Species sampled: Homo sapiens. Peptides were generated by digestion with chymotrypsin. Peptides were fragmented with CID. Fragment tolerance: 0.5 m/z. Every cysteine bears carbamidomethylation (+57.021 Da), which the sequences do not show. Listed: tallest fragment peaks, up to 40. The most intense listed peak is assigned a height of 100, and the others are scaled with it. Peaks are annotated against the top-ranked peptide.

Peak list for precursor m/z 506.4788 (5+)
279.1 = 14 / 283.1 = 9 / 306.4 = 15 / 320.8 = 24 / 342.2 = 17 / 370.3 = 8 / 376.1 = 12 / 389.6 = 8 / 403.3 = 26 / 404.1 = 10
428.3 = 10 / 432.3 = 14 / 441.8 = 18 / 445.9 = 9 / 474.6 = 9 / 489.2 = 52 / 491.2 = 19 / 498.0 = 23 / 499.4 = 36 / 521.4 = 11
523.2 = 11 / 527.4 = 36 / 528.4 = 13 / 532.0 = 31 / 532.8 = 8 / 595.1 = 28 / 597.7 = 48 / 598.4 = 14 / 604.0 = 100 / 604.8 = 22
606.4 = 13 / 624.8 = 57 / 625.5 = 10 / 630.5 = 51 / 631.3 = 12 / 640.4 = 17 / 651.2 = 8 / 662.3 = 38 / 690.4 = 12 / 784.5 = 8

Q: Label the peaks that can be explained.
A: 532.0 is y8++ | 604.0 is y10++ | 630.5 is y15+++ | 428.3 is b4 | 527.4 is b5 | 640.4 is b6 | 320.8 is b6++ | 370.3 is b7++ | 662.3 is b11++ | 690.4 is b12++ | 403.3 is y6++ or y10+++ | 597.7 is b10++ or y14+++ | 528.4 is b5 isotope

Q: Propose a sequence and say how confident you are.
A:
1) SPKDVLVRWLQGSQELPREKY: near certain

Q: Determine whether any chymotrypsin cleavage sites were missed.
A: The sequence shows 3: after L6, W9 and L10.